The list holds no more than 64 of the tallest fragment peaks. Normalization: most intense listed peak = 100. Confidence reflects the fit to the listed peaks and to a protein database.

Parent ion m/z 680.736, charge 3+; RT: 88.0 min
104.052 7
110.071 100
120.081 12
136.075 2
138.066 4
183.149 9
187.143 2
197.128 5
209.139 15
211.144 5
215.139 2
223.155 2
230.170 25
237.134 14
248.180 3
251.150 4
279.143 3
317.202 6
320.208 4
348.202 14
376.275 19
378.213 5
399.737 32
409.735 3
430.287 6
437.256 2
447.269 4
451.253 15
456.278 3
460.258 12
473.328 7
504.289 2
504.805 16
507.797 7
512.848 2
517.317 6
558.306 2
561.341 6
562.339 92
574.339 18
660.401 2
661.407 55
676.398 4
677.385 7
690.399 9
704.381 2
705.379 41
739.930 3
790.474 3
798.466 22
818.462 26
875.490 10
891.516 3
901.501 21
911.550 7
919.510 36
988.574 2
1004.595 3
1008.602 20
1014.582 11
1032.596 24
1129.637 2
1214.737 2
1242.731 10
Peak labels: y1+ +K(tmt) at 376.275 | y3+ +GE at 562.339 | y4+ +V at 661.407 | y5+ +H at 798.466 | y5++ at 399.737 | y6+ +L at 911.550 | y6++ at 456.278 | y7+ +P at 1008.602 | y7++ at 504.805 | y8++ +L at 561.341 | b1+ +(tmt)-S at 317.202 | b2+ +L at 430.287 | b3+ +S at 517.317 | b4+ +G at 574.339 | b5+ +M at 705.379 | b6+ +L at 818.462 | b7+ +T at 919.510 | b8+ +L at 1032.596 | b9+ +P at 1129.637 | b10+ +L at 1242.731 | b11++ +H at 690.399 | b12++ +V at 739.930 | y6-H2O++ at 447.269 | b7-H2O+ at 901.501 | b8-H2O+ at 1014.582 | a5+ at 677.385 | a7+ at 891.516 | a8+ at 1004.595 | a10+ at 1214.737 | int(LP-CO) at 183.149 | int(LT-CO) at 187.143 | int(LT-H2O) at 197.128 | int(HV-CO) at 209.139 | int(LP) at 211.144 | int(LT) at 215.139 | int(LH-CO) at 223.155 | int(HV) at 237.134 | int(LH) at 251.150 | int(PLH) at 348.202 | int(PLHVG) at 504.289 | immonium M at 104.052 | immonium H at 110.071 | tag ion at 230.170
Potential peptides: {"(tmt)-SLSGMLTLPLHVGEK(tmt)": "very strong, 99%"}
Calculated mass: 2039.1855 Da; Backbone bonds with an ion: 13 of 14; Protein's organism: Bos taurus; Observed mass: 2039.186 Da; Order taken from the database: G13-E14

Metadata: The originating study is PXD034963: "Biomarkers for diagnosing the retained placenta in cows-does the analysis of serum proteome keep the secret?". The sample was taken from Bos taurus. Recorded for this sample: material: serum; time: 12-24 h after calving; mixed groups: retained placenta and physiologic puerperium samples plus pooled internal standard. Digestion was done with trypsin. Recorded on Q Exactive.